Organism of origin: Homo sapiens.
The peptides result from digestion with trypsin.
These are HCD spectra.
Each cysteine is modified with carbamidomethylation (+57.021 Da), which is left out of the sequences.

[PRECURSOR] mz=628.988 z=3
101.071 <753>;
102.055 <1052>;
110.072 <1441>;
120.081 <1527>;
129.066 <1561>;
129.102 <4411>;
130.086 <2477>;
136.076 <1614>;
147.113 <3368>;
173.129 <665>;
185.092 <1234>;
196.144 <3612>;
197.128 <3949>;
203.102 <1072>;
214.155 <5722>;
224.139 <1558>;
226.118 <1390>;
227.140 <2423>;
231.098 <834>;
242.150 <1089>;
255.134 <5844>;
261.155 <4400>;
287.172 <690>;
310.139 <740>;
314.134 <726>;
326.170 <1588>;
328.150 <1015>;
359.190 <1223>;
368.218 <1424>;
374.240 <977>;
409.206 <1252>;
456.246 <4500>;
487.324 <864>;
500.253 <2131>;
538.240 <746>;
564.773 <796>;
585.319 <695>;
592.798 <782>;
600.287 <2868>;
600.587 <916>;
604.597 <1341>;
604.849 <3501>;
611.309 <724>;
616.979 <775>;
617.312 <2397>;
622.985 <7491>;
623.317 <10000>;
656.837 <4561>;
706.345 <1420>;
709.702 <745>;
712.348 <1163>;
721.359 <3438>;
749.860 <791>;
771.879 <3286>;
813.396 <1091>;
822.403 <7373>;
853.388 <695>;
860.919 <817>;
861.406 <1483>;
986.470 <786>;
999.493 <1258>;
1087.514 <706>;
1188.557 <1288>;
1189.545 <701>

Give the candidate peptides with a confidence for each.
QITTELAEHRSYPPDK
Confidence: confident, 99%

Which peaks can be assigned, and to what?
101.071 is a_1 | 102.055 is imm E | 110.072 is imm H | 129.102 is y_1-H2O | 130.086 is y_1-NH3 | 136.076 is imm Y | 147.113 is y_1 | 185.092 is internal TT-H2O | 203.102 is internal TT | 214.155 is a_2 | 224.139 is b_2-H2O | 231.098 is internal TE | 242.150 is b_2 | 310.139 is internal PPD | 326.170 is b_3-NH3 | 359.190 is y_3 | 456.246 is y_4 | 500.253 is y_8++ | 564.773 is y_9++ | 600.287 is y_10++ | 622.985 is precursor-H2O+++ | 623.317 is precursor-NH3+++ | 656.837 is y_11++ | 706.345 is y_6 | 712.348 is y_12-H2O++ | 721.359 is y_12++ | 771.879 is y_13++ | 813.396 is y_14-H2O++ | 822.403 is y_14++ | 860.919 is b_15-H2O++ | 861.406 is b_15-NH3++ | 999.493 is y_8

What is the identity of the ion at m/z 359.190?
Assignment for m/z 359.190: y_3, i.e. the last 3 residues (PDK), charge 1+.

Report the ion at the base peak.
That's precursor-NH3+++ at m/z 623.317, in other words the whole peptide after loss of ammonia.

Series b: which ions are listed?
b2.

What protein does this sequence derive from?
PH and SEC7 domain-containing protein 3 (PSD3, Q9NYI0), residues 942 to 957.